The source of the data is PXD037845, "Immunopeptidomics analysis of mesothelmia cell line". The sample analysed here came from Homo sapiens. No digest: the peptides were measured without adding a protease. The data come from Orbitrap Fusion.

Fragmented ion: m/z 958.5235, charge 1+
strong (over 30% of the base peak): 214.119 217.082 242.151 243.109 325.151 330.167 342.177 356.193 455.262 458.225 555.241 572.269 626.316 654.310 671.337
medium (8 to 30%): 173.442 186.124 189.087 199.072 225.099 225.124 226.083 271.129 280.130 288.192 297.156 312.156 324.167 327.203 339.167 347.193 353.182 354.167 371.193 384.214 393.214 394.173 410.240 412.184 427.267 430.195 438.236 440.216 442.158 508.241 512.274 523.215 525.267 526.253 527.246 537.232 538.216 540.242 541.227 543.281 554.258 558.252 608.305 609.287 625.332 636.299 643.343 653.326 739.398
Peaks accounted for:
  189.087 a2
  217.082 b2
  288.192 y3
  327.203 internal NVL
  330.167 b3
  342.177 internal QNV
  353.182 internal EIQ-H2O
  356.193 internal IQN
  371.193 internal EIQ
  440.216 b4-H2O
  455.262 internal IQNV
  458.225 b4
  554.258 b5-H2O
  555.241 b5-NH3
  572.269 b5
  643.343 a6
  653.326 b6-H2O
  654.310 b6-NH3
  671.337 b6
Likeliest peptide: SEIQNVLGV - near certain
Elemental formula: C41H71N11O15; Calculated monoisotopic mass: 957.5131 Da; Mass error: +3.2 ppm; Backbone bonds with an ion: 5 of 8; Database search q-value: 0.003; Source protein: Shugoshin 2 (SGO2, Q562F6); Species: Homo sapiens; Observed mass: 957.516 Da; Order not shown by the fragments: S1-E2, L7-V9